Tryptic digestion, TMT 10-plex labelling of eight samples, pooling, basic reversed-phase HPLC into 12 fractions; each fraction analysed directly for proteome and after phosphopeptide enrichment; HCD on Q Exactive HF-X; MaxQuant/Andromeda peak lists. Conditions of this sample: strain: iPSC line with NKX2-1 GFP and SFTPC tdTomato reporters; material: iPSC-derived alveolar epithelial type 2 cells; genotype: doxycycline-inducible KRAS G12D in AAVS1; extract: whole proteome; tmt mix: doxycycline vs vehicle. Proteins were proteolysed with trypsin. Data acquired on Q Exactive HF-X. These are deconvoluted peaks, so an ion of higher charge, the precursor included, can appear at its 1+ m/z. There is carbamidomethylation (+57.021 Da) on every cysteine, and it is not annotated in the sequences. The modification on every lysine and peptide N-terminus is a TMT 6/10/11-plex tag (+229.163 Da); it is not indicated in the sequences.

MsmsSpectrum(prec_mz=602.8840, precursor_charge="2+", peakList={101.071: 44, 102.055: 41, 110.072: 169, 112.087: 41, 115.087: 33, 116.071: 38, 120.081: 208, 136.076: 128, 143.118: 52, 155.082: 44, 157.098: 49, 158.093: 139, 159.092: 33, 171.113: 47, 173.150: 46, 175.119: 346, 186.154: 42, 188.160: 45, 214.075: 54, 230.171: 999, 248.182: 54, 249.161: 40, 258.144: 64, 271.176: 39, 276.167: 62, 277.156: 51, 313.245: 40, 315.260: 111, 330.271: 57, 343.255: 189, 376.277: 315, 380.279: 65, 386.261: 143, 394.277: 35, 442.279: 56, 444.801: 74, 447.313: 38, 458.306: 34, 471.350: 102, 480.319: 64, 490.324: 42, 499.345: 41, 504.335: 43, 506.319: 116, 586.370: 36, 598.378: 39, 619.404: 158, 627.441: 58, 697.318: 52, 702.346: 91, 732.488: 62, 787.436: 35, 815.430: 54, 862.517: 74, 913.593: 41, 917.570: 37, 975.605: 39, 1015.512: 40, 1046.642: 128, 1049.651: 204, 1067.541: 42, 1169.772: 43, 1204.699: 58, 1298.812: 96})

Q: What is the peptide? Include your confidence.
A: {"LYLLQGIR": "98%"}

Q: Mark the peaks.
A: 101.071 (imm Q); 112.087 (imm R-17); 136.076 (imm Y); 158.093 (y1-17); 175.119 (y1); 230.171 (intact tag); 271.176 (y2-17); 315.260 (a1); 343.255 (b1); 506.319 (b2); 586.370 (y5); 619.404 (b3); 732.488 (b4); 862.517 (y7); 917.570 (b6)